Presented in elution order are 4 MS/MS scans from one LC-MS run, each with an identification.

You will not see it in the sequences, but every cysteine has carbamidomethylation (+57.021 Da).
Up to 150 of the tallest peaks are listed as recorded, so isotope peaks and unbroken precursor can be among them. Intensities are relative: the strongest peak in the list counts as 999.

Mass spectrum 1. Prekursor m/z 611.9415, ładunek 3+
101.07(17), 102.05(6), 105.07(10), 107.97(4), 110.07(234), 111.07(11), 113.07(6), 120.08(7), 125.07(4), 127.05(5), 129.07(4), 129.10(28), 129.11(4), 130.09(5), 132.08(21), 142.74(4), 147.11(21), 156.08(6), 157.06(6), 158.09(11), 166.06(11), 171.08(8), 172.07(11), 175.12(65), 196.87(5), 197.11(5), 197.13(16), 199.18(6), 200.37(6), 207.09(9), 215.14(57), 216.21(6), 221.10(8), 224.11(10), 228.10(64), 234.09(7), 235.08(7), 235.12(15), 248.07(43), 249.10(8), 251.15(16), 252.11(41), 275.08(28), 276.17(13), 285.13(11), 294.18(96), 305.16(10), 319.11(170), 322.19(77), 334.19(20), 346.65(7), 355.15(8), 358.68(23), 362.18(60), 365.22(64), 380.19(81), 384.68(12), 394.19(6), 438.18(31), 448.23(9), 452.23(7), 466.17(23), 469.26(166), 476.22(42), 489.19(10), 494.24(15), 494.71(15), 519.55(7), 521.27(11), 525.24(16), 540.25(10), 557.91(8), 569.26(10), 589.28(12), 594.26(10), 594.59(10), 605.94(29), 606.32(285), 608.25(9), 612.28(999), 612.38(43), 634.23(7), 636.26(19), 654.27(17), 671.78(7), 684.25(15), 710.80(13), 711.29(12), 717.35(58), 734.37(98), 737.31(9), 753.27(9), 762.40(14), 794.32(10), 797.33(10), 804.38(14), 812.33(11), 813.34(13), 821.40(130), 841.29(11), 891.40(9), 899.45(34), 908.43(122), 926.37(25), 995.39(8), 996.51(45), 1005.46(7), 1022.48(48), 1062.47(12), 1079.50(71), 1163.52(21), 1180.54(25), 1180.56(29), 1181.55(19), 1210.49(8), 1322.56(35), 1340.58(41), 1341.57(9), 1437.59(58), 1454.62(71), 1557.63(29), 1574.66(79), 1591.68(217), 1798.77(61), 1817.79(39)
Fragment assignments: 175.12 y1 +R, 322.19 y2 +F, 469.26 y3 +F, 606.32 y4 +H, 734.37 y5 +Q, 821.40 y6 +S, 908.43 y7 +S, 1022.48 y8 +N, 1079.50 y9 +G, 540.25 y9 2+, 1180.54 y10 +T, 1340.58 y11 +C, 1454.62 y12 +N, 1591.68 y13 +H, 380.19 b3 +ELH, 494.24 b4 +N, 654.27 b5 +C, 812.33 b7 +TG, 926.37 b8 +N, 158.09 y1-NH3, 305.16 y2-NH3, 452.23 y3-NH3, 589.28 y4-NH3, 717.35 y5-NH3, 804.38 y6-NH3, 891.40 y7-NH3, 1005.46 y8-NH3, 1062.47 y9-NH3, 1163.52 y10-NH3, 1322.56 y11-H2O, 1437.59 y12-NH3, 1574.66 y13-NH3, 362.18 b3-H2O, 476.22 b4-H2O, 636.26 b5-H2O, 737.31 b6-H2O, 794.32 b7-H2O, 995.39 b9-H2O, 1210.49 b11-H2O, 102.05 a1, 215.14 a2, 605.94 parent-H2O 3+, 172.07 int GN, 224.11 int HN-CO, 251.15 int LH, 252.11 int HN, 275.08 int NC, 319.11 int CTG, 101.07 imm. Q, 110.07 imm. H, 120.08 imm. F, 111.07 imm. H M+1, 1181.55 y10 M+1, 1341.57 y11 M+1
Proposed peptide: ELHNCTGNSSQHFFR (99%)

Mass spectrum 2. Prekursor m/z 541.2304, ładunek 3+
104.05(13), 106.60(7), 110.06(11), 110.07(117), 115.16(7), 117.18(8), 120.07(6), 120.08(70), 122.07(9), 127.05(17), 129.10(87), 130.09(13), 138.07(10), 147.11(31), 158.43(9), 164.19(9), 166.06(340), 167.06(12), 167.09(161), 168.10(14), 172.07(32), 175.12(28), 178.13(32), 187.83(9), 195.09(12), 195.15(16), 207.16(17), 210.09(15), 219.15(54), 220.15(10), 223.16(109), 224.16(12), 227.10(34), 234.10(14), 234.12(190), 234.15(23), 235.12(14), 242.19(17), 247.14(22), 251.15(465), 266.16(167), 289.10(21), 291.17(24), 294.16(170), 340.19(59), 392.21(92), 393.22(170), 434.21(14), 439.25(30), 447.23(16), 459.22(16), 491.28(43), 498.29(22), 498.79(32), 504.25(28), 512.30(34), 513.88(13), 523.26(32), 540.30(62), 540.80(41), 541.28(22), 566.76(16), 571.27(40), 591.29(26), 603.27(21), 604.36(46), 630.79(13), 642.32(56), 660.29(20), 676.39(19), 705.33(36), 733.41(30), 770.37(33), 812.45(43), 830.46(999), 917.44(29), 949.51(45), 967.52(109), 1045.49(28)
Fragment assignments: 175.12 y1 +R, 434.21 y3 +QM, 571.27 y4 +H, 642.32 y5 +A, 770.37 y6 +Q, 917.44 y7 +F, 459.22 y7 2+, 1045.49 y9 +GA, 523.26 y9 2+, 603.27 y10 2+ +C, 660.29 y11 2+ +N, 172.07 b2 +GN, 104.05 imm. M, 110.07 imm. H, 120.08 imm. F
Proposed peptide: GNMNCGAFQAHQMR (90%)

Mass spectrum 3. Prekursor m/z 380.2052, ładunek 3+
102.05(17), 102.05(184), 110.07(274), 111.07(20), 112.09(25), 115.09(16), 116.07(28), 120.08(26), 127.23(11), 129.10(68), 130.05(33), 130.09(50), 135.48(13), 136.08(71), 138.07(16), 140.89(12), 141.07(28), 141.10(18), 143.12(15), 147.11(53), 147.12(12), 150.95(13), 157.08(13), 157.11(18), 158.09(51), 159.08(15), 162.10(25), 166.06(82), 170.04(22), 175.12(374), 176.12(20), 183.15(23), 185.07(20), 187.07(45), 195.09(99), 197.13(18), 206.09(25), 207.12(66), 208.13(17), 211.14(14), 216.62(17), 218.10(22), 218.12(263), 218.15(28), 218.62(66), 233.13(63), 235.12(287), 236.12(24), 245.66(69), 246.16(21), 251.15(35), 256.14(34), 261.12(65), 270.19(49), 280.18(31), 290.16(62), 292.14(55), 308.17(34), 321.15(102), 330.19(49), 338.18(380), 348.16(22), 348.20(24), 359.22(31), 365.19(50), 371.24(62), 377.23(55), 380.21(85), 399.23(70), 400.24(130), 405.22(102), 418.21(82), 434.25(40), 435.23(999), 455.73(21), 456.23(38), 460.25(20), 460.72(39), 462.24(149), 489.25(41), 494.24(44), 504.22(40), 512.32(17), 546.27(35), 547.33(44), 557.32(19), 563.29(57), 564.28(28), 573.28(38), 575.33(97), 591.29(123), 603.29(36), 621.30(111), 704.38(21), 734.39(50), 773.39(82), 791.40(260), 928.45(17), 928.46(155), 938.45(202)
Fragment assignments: 175.12 y1 +R, 338.18 y2 +Y, 435.23 y3 +P, 218.12 y3 2+, 564.28 y4 +E, 621.30 y5 +G, 791.40 y7 +GL, 928.46 y8 +H, 211.14 b2 +LP, 348.20 b3 +H, 405.22 b4 +G, 575.33 b6 +LG, 704.38 b7 +E, 157.11 y1-H2O, 158.09 y1-NH3, 321.15 y2-NH3, 418.21 y3-NH3, 546.27 y4-H2O, 603.29 y5-H2O, 773.39 y7-H2O, 455.73 y8-H2O 2+, 456.23 y8-NH3 2+, 330.19 b3-H2O, 557.32 b6-H2O, 183.15 a2, 377.23 a4, 547.33 a6, 380.21 parent 3+, 159.08 int GE-CO, 187.07 int GE, 195.09 int HG, 207.12 int PH-CO, 233.13 int PY-CO, 235.12 int PH, 261.12 int PY, 292.14 int PHG, 308.17 int HGL, 365.19 int HGLG, 462.24 int PHGLG, 591.29 int PHGLGE, 102.05 imm. E, 110.07 imm. H, 112.09 imm. R-NH3, 136.08 imm. Y, 111.07 imm. H M+1, 176.12 y1 M+1, 208.13 int PH-CO M+1, 218.62 y3 2+ M+1, 236.12 int PH M+1
Proposed peptide: LPHGLGEPYR (99%)

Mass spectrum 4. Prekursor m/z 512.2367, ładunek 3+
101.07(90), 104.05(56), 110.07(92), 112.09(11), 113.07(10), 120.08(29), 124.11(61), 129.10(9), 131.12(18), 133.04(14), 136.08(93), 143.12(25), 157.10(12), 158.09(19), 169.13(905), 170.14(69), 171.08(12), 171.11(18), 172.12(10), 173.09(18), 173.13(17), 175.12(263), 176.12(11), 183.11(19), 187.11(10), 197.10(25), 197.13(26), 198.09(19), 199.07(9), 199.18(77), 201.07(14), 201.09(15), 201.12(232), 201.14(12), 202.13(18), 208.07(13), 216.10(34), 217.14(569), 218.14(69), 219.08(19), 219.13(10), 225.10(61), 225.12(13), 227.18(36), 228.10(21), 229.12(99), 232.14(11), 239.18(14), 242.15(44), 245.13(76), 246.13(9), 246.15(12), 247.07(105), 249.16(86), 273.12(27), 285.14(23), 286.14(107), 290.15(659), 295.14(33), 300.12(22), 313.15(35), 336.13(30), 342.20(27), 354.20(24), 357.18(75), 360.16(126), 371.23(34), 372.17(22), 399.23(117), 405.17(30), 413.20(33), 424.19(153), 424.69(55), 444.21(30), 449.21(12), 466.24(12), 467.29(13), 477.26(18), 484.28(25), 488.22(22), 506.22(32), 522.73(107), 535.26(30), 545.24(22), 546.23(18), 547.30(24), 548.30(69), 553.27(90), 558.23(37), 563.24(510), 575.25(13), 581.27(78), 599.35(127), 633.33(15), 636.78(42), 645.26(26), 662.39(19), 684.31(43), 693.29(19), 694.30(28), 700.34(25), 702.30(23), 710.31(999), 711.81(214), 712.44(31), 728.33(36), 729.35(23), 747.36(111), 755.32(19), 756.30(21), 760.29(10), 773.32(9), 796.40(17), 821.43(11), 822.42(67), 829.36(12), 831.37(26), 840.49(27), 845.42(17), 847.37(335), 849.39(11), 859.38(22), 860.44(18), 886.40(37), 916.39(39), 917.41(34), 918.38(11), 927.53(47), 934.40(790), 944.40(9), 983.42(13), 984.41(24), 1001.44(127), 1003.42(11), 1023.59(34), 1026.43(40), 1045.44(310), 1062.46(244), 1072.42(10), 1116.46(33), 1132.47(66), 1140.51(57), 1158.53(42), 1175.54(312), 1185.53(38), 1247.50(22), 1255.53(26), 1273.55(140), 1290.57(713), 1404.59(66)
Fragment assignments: 175.12 y1 +R, 290.15 y2 +D, 405.17 y3 +D, 506.22 y4 +T, 563.24 y5 +G, 710.31 y6 +F, 847.37 y7 +H, 424.19 y7 2+, 934.40 y8 +S, 1062.46 y9 +Q, 1175.54 y10 +L, 1290.57 y11 +D, 245.13 b2 +LM, 360.16 b3 +D, 413.20 b7 2+, 158.09 y1-NH3, 273.12 y2-NH3, 829.36 y7-H2O, 916.39 y8-H2O, 1045.44 y9-NH3, 522.73 y9-H2O 2+, 1273.55 y11-NH3, 636.78 y11-H2O 2+, 1404.59 y12-NH3, 702.30 y12-H2O 2+, 217.14 a2, 197.10 int SH-CO, 198.09 int QS-H2O, 201.12 int DL-CO, 216.10 int QS, 219.08 int MD-CO, 225.10 int SH, 229.12 int DL, 242.15 int LQ, 247.07 int MD, 285.14 int HF, 357.18 int DLQ, 372.17 int SHF, 444.21 int DLQS, 466.24 int LQSH, 488.22 int MDLQ, 101.07 imm. Q, 104.05 imm. M, 110.07 imm. H, 112.09 imm. R-NH3, 120.08 imm. F, 176.12 y1 M+1, 202.13 int DL-CO M+1, 218.14 a2 M+1, 424.69 y7 2+ M+1
Proposed peptide: LMDLQSHFGTDDR (99%)

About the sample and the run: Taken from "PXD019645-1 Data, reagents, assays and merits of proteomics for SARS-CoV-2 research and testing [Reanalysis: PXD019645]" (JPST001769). The data also served to build spectral libraries for DIA and PRM assays of SARS-CoV-2 proteins. Cell line proteomes, likely fractionated for deep coverage and in part stable isotope labelled; LC-MS/MS on Orbitrap Fusion Lumos; reprocessed with MaxQuant. The digesting enzyme was trypsin. Run on Orbitrap Fusion Lumos.